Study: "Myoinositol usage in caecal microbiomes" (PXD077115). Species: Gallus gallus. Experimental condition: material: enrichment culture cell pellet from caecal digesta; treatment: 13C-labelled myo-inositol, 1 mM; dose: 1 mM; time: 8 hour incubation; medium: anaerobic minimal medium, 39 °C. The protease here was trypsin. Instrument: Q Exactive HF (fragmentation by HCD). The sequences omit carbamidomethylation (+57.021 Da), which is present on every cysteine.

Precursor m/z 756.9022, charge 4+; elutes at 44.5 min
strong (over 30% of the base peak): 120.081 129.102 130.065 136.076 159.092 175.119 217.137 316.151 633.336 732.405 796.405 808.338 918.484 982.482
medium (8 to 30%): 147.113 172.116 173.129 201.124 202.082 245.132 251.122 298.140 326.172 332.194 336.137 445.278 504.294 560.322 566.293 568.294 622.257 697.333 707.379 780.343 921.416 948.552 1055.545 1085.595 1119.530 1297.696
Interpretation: LSDLHLDRPIHPLDLAVHWVEFVM(+15.99)R [high, 90%]
Modified residues: oxidation on M24 | Calculated mass: 3023.5804 Da | Error: -0.2 ppm | Share of listed intensity explained: 58% | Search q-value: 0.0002 | Protein match: glucuronosyltransferase (UGT1A1, A0A8V0Y9N8) | Position in protein: 819-843 | Species: Gallus gallus | Observed mass: 3023.580 Da
Identified fragments: {"159.092": "immonium W", "120.081": "immonium F", "732.405": "y6-CH4SO", "918.484": "y7-CH4SO", "796.405": "y6", "982.482": "y7", "633.336": "y5-CH4SO", "316.151": "b3", "175.119": "y1", "173.129": "a2", "697.333": "y5", "201.124": "b2", "326.172": "int PLD", "1297.696": "b11", "504.294": "y4-CH4SO", "298.140": "b3-H2O", "1055.545": "y8-CH4SO", "566.293": "b5", "568.294": "y4", "1119.530": "y8"}